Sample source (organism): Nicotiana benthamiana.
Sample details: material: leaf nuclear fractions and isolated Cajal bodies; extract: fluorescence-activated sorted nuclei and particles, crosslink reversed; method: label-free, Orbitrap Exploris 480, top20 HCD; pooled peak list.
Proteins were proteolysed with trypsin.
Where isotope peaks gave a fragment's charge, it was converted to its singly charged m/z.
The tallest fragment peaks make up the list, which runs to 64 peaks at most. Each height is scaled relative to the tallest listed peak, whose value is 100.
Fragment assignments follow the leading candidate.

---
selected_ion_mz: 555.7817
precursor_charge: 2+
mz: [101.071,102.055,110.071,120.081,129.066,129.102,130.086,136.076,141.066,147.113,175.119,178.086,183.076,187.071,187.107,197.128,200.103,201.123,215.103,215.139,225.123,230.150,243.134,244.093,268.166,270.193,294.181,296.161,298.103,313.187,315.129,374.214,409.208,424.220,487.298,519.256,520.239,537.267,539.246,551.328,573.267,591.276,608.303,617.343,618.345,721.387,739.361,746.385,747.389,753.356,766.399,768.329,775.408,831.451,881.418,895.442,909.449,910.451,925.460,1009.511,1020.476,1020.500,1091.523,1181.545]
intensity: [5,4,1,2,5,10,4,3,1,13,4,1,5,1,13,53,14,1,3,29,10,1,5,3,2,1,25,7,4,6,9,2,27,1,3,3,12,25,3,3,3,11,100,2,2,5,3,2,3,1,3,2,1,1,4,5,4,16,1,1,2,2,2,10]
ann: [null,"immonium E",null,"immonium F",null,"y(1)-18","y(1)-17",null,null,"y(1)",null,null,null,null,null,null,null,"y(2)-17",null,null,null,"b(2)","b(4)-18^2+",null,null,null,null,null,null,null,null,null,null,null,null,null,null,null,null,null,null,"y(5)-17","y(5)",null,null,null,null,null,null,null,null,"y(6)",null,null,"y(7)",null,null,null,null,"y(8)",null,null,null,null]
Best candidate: TKIC(cam)ENFAK
Assignment confidence: 60%
Also possible: TKLC(cam)ENFAK (35%)
Leucine and isoleucine cannot be told apart here.
Neutral mass: 1109.549 Da